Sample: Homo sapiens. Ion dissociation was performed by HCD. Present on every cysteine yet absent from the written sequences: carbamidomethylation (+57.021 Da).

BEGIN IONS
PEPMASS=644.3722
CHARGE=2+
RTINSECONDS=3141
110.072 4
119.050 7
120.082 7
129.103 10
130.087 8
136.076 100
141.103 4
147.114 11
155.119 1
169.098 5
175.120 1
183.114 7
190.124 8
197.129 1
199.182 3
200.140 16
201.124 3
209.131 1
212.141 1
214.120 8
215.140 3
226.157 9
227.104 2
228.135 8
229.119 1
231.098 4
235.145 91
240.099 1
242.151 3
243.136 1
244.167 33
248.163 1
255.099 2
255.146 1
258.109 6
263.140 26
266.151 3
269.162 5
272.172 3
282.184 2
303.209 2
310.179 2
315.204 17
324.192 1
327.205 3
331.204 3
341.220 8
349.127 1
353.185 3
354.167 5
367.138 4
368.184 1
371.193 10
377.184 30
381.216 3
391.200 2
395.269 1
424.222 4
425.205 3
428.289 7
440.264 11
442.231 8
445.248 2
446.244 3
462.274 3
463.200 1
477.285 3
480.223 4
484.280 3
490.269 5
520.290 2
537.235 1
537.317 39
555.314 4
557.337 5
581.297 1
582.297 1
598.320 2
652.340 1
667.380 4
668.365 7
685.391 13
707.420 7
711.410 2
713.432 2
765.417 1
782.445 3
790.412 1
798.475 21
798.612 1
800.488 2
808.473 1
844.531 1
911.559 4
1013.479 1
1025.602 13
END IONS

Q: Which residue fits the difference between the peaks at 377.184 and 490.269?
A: Delta = 113.085; match: leucine or isoleucine (L/I) (residue mass 113.084).

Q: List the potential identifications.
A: YVNLIQELAPK
Probability correct: 0.99

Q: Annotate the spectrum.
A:
y1-H2O	129.10
y1-NH3	130.09
imm. Y	136.08
internal AP-CO	141.10
y1	147.11
internal AP	169.10
internal NL-CO	200.14
internal VN	214.12
internal EL-CO	215.14
y2-H2O	226.16
internal NL	228.14
a2	235.15
internal QE-H2O	240.10
internal IQ	242.15
internal EL	243.14
y2	244.17
internal QE	258.11
b2	263.14
internal LAP	282.18
y3	315.20
internal VNL	327.21
internal NLI	341.22
internal IQE-H2O	353.19
internal IQE	371.19
b3	377.18
y4	428.29
internal QELA	442.23
a4	462.27
internal LIQE	484.28
b4	490.27
y5	557.34
y6-H2O	667.38
y6-NH3	668.37
y6	685.39
y7	798.48
y8	911.56
y9	1025.60

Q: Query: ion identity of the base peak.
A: Peak at m/z 136.076, assigned imm. Y: the immonium ion of tyrosine.

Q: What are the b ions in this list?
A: b2, b3 and b4.